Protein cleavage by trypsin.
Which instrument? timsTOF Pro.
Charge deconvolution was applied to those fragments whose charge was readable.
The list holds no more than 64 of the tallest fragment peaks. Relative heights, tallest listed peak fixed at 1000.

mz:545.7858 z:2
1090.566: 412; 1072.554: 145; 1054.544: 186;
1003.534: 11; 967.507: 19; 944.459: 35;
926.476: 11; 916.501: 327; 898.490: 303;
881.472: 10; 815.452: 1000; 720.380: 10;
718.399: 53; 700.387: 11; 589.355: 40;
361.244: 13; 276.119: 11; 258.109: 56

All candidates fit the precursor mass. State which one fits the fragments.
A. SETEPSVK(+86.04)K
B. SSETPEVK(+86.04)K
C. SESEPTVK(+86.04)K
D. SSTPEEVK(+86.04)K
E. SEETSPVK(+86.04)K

D fits best.

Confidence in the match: 90%
Ions assigned: 361.244 is y2; 589.355 is y4; 718.399 is y5; 815.452 is y6; 916.501 is y7; 1003.534 is y8; 276.119 is b3; 944.459 is b8; 700.387 is y5-18; 898.490 is y7-18; 258.109 is b3-18; 1090.566 is precursor